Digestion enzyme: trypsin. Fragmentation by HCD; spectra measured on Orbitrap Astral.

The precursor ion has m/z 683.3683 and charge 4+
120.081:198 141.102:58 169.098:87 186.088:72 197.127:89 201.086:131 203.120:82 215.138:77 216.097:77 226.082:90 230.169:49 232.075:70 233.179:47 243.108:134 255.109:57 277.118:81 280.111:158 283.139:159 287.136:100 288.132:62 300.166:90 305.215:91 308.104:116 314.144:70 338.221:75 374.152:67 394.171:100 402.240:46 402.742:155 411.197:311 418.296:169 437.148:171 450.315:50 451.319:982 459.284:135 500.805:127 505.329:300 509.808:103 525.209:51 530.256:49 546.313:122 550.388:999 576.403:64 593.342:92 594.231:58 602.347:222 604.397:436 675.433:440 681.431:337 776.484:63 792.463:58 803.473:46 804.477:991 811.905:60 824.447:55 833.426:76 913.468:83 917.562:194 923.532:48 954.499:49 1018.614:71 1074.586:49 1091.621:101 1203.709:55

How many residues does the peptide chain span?
It has 19 residues.

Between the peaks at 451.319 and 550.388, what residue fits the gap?
A difference of 99.069 is observed; it matches valine (V), residue mass 99.068.

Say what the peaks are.
451.319 [y1] | 550.388 [y2] | 681.431 [y3] | 923.532 [y5] | 1091.621 [y7] | 546.313 [y7(2+)] | 418.296 [b1] | 505.329 [b2] | 604.397 [b3] | 675.433 [b4] | 804.477 [b5] | 917.562 [b6] | 1018.614 [b7] | 792.463 [y4-17] | 1074.586 [y7-17] | 576.403 [a3] | 776.484 [a5] | 141.102 [int PA-28] | 169.098 [int PA] | 186.088 [int NA] | 197.127 [int IT-18] | 201.086 [int AE] | 215.138 [int IT] | 216.097 [int TN] | 232.075 [int AC[+57.0215]] | 243.108 [int NQ] | 277.118 [int FE] | 280.111 [int C[+57.0215]F-28] | 283.139 [int PAN] | 287.136 [int TNA] | 308.104 [int C[+57.0215]F] | 314.144 [int ANQ] | 374.152 [int NQM] | 411.197 [int PANQ] | 437.148 [int C[+57.0215]FE] | 120.081 [immonium F] | 305.215 [intact tag]

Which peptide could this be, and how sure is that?
1. [+304.2071]-LSVAEITNAC[+57.0215]FEPANQMVK[+304.2071] (confident, 99%)